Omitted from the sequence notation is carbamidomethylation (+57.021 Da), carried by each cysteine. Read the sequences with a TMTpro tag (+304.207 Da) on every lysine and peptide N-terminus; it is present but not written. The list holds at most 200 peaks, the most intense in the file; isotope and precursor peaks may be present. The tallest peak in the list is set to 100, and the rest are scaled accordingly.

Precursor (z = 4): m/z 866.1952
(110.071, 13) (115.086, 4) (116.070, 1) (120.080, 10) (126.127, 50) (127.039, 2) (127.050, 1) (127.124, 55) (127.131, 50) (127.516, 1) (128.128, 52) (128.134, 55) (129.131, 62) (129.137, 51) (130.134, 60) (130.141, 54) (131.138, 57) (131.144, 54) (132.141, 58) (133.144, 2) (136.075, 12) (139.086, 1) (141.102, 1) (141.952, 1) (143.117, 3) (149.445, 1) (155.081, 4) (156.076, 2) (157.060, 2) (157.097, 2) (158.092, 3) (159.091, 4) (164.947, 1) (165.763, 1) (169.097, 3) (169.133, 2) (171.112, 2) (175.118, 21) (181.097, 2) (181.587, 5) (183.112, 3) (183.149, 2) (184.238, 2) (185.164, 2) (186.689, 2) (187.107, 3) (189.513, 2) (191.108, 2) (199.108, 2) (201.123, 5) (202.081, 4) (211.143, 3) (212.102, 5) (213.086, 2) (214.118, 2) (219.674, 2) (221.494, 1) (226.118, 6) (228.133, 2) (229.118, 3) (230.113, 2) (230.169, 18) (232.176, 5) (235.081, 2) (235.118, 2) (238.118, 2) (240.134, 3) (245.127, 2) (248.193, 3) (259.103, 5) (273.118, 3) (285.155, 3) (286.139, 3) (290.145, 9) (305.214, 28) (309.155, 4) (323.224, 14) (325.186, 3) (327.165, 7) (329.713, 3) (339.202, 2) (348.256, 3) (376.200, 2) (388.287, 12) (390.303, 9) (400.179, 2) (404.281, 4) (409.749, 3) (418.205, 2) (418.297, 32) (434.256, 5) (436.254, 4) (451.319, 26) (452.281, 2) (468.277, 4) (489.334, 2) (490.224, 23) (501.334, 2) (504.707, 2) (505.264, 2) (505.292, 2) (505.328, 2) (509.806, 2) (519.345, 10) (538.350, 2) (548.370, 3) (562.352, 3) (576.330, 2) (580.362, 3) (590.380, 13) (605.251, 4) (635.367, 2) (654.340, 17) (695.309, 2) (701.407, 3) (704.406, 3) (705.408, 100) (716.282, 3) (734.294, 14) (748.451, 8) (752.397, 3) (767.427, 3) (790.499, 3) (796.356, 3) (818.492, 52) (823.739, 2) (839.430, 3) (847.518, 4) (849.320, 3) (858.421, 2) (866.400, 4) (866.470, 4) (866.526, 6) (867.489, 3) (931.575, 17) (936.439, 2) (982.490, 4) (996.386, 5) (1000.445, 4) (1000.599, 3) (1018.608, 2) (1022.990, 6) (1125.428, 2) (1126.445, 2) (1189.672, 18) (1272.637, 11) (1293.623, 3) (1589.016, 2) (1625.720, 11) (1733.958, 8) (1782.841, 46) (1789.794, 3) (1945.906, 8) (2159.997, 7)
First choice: ITADLLSNGIDVYPQKEFDEDAEDR 99%
Modifications: only the fixed ones | Chemical formula: C139[13C]14H239N33[15N]4O53 | Theoretical neutral mass: 3460.7495 Da | Explained intensity: 76% | Cleavages seen: 20 of 24 | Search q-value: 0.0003 | Protein match: Septin-9 (Septin9, Q80UG5) | Position in protein: 459-483 | Protein's organism: Mus musculus
What each peak is: 120.08 immonium F, 126.13 reporter, 127.12 reporter, 127.13 reporter, 128.13 reporter, 128.13 reporter, 129.13 reporter, 129.14 reporter, 130.13 reporter, 130.14 reporter, 131.14 reporter, 131.14 reporter, 132.14 reporter, 133.14 reporter, 136.08 immonium Y, 143.12 GI-CO internal, 158.09 y1-NH3, 171.11 GI internal, 175.12 y1, 183.11 LS-H2O internal, 201.12 LS internal, 202.08 SN internal, 226.12 PQ internal, 229.12 DL internal, 259.10 SNG internal, 273.12 y2-NH3, 285.16 NGI internal, 286.14 GID internal, 290.15 y2, 305.21 whole tag, 390.30 a1, 400.18 NGID internal, 418.30 b1, 490.22 y4, 501.33 b2-H2O, 519.35 b2, 562.35 KE internal, 590.38 b3, 605.25 y5, 705.41 b4, 716.28 y6-H2O, 734.29 y6, 790.50 a5, 818.49 b5, 849.32 y7, 931.58 b6, 996.39 y8, 1000.60 b7-H2O, 1018.61 b7, 1022.99 y14(2+), 1125.43 y9, 1189.67 b9, 1782.84 y12, 1945.91 y13, 2160.00 y15

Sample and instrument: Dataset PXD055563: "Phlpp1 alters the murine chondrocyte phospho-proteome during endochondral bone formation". The sample derives from Mus musculus. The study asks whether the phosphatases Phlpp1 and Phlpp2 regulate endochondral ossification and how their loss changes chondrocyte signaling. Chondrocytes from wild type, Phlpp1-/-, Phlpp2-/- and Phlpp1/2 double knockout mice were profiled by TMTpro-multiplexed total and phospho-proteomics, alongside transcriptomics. Sample conditions: material: chondrocytes; extract: total protein (unenriched); fraction: 01. Enzyme used for proteolysis: trypsin. The data come from Orbitrap Fusion Lumos.